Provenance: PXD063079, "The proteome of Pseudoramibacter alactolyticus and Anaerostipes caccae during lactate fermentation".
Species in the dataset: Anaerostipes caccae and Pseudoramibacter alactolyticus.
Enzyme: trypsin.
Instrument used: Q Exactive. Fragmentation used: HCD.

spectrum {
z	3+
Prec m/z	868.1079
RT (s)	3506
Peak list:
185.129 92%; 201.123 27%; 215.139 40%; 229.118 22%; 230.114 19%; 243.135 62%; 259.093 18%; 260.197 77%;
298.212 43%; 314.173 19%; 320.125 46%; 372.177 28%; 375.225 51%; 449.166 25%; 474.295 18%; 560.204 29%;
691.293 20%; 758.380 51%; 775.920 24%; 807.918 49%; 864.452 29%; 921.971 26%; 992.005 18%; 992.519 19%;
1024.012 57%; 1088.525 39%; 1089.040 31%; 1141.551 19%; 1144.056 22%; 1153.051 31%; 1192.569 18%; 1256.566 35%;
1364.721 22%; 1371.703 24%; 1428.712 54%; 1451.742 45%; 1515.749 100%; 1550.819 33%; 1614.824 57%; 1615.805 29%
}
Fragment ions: 185.129: b2, 201.123: DI-CO internal, 215.139: IE-CO internal, 229.118: DI internal, 243.135: IE internal, 259.093: EE internal, 260.197: y2, 298.212: b3, 320.125: GFD internal, 372.177: IEE internal, 375.225: y3, 449.166: EGFD internal, 474.295: y4, 758.380: y14²⁺, 807.918: y15²⁺, 864.452: y16²⁺, 921.971: y17²⁺, 1024.012: y19²⁺, 1088.525: y20²⁺, 1144.056: y21-H2O²⁺, 1153.051: y21²⁺, 1364.721: y13-CH4SO, 1371.703: y12, 1428.712: y13, 1451.742: y14-CH4SO, 1515.749: y14, 1550.819: y15-CH4SO, 1614.824: y15
Rank 1: ALIEEGFDIVSGGTDNHLM(ox)LVDLK (99%)
Mods: oxidation on M19
Calculated monoisotopic mass: 2601.2996 Da
Precursor mass error: +0.9 ppm
Protein: Serine hydroxymethyltransferase (glyA, B0MCR5)
Organism: Anaerostipes caccae
Observed mass: 2601.302 Da
Order not shown by the fragments: A1-L2, G6-F7, G13-L20, L23-K24